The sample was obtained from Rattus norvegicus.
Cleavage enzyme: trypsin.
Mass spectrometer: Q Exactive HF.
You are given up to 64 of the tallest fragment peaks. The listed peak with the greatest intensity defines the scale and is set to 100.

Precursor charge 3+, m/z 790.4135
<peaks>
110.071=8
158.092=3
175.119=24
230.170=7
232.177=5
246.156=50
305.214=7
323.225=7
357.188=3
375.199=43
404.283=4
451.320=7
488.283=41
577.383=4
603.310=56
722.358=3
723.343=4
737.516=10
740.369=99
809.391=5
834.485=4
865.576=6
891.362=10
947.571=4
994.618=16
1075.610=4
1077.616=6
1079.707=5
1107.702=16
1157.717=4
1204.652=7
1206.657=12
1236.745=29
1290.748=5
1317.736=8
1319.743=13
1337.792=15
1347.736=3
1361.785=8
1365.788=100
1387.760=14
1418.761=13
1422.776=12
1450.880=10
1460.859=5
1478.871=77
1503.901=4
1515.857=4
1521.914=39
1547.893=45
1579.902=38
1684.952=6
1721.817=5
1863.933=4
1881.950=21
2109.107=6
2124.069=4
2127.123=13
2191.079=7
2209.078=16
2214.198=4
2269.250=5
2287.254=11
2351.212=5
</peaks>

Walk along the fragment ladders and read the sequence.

From precursor m/z 790.4135 and charge 3+, the neutral mass comes to 2368.219 Da.

Reading from the C-terminal end, the y series starts at water plus a proton (19.018):
y1 175.119: +156.101 = R
y2 246.156: +71.037 = A
y3 375.199: +129.043 = E
y4 488.283: +113.084 = L/I
y5 603.310: +115.027 = D
y6 740.369: +137.059 = H
y7 891.362: +150.993 = C(+47.98)
End of the y ladder to MH+: 1477.86 = an unresolved gap

b series from the N-terminal end, starting value H+ (1.007):
b1 737.516: +736.509 = K(+304.21) with the terminal +304.21
b2 865.576: +128.060 = Q
b3 994.618: +129.042 = E
b4 1107.702: +113.084 = L/I
b5 1236.745: +129.043 = E
b6 1365.788: +129.043 = E
b7 1478.871: +113.083 = L/I
b ion 1881.950: +403.079 = an unresolved gap
b ion 2124.069: +242.119 = possibly E + L/I, or N + Q (order not shown)
MH+ minus water minus the last b ion: 227.15 = possibly A + R, or L/I + N, or Q + V (order not shown)

The match is (+304.21)-K(+304.21)QELEEIC(+47.98)HDLEAR (calculated mass 2368.219 Da). The steps do not tell L from I, so the letters chosen there are not shown by the ladders.

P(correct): 90%
What each peak is: Imm-H = 110.071, y1-NH3 = 158.092, y1 = 175.119, y2 = 246.156, whole tag = 305.214, y3-H2O = 357.188, y3 = 375.199, y4 = 488.283, y5 = 603.310, y6-H2O = 722.358, y6-NH3 = 723.343, b1 = 737.516, y6 = 740.369, b2 = 865.576, y7 = 891.362, b3 = 994.618, a4 = 1079.707, b4 = 1107.702, b5 = 1236.745, a6 = 1337.792, b6 = 1365.788, a7 = 1450.880, b7-H2O = 1460.859, b7 = 1478.871, b10-H2O = 1863.933, b10 = 1881.950, b12 = 2124.069